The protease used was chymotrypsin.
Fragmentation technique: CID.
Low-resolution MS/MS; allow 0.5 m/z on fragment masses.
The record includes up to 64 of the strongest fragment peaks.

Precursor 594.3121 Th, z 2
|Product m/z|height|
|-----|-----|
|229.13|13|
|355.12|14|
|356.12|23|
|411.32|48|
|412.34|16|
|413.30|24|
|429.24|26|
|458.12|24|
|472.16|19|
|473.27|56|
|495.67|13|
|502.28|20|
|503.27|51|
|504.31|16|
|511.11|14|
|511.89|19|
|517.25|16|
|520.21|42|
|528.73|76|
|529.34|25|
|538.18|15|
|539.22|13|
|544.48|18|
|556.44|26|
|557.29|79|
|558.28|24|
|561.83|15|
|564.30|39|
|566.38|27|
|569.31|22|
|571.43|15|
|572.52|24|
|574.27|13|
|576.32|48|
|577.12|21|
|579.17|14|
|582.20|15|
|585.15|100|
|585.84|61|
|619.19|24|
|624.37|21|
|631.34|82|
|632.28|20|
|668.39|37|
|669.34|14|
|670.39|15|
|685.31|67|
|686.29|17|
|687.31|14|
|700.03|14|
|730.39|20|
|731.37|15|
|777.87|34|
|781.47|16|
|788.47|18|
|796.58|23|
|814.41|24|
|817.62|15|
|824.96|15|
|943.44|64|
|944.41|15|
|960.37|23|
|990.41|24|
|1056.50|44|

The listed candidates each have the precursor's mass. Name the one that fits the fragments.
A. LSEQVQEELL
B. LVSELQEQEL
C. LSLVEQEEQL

The answer is A, LSEQVQEELL. Matched b and y ions by option: 9 for A, 3 for B and 3 for C.

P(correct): 99%
Labelled peaks: 503.27: y4, 631.34: y5, 730.39: y6, 458.12: b4, 557.29: b5, 685.31: b6, 814.41: b7, 943.44: b8, 1056.50: b9, 585.15: prec-H2O++, 504.31: y4 iso1, 558.28: b5 iso1, 632.28: y5 iso1, 686.29: b6 iso1, 944.41: b8 iso1